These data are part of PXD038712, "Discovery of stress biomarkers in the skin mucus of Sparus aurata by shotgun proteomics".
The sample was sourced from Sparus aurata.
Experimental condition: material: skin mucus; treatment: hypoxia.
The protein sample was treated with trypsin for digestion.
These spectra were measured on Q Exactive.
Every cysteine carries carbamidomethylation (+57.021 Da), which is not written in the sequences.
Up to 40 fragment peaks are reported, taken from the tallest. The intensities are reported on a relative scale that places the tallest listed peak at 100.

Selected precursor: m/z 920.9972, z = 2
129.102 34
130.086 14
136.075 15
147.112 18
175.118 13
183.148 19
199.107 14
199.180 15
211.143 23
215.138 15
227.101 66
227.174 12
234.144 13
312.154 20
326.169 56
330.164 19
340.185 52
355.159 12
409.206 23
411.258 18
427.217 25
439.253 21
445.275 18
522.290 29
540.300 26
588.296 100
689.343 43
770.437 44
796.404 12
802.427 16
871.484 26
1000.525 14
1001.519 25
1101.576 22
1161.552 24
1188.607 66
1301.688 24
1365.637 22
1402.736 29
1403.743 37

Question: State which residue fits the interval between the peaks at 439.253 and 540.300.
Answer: The gap comes to 101.047. The residue that fits is threonine (T), residue mass 101.048.

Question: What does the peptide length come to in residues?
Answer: 17 residues long.

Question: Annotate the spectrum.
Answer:
147.112 → y1 +K
445.275 → y4 +NLA
770.437 → y7 +PEV
871.484 → y8 +T
1000.525 → y9 +E
1101.576 → y10 +T
1188.607 → y11 +S
1301.688 → y12 +I
1402.736 → y13 +T
211.143 → b2 +LP
340.185 → b3 +E
439.253 → b4 +V
540.300 → b5 +T
129.102 → y1-18
130.086 → y1-17
522.290 → b5-18
183.148 → a2
411.258 → a4
199.107 → int TP
227.101 → int PE
326.169 → int PEV
427.217 → int PEVT
1403.743 → y13 iso1

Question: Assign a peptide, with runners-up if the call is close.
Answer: {"LPEVTISTETPEVNLAK": "secure, 99%"}
Likely also present: LTDFGFCAQITPEQSK (2+), giving b2 215.138, y2 234.144, b3 330.164, y5 588.296, y6 689.343, y7 802.427, y9 1001.519, y10 1161.552, y12 1365.637